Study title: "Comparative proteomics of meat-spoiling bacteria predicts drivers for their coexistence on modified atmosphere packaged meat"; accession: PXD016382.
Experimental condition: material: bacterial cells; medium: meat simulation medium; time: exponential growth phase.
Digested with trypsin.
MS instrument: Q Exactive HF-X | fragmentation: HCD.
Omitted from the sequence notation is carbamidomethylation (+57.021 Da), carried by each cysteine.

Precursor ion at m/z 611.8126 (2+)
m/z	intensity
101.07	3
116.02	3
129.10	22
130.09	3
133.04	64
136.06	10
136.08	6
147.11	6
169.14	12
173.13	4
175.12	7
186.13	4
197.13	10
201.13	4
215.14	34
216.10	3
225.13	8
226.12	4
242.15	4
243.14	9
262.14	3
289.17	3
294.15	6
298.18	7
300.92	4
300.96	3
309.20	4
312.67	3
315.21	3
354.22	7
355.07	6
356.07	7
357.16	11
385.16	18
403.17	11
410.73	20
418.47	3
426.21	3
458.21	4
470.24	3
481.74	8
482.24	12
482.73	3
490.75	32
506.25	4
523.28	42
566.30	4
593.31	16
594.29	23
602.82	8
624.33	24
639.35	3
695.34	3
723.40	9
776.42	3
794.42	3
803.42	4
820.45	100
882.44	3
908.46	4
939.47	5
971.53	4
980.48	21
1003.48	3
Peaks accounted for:
* 175.12 = y1 +R
* 289.17 = y2 +N
* 523.28 = y4 +PH
* 624.33 = y5 +T
* 312.67 = y5^2
* 723.40 = y6 +V
* 820.45 = y7 +P
* 410.73 = y7^2
* 980.48 = y8 +C
* 490.75 = y8^2
* 243.14 = b2 +EI
* 403.17 = b3 +C
* 506.25 = y4-NH3
* 803.42 = y7-NH3
* 481.74 = y8-H2O^2
* 482.24 = y8-NH3^2
* 225.13 = b2-H2O
* 385.16 = b3-H2O
* 215.14 = a2
* 169.14 = int. PV-CO
* 173.13 = int. VT-CO
* 197.13 = int. PV
* 201.13 = int. VT
* 298.18 = int. PVT
* 357.16 = int. CPV
* 458.21 = int. CPVT
* 133.04 = immonium C(cam)
Call: EICPVTPHNR (confidence 99%)
Mods: only the fixed ones | Molecular formula: C51H83N17O16S | Error: +14.9 ppm | Bonds covered: 7 of 9 | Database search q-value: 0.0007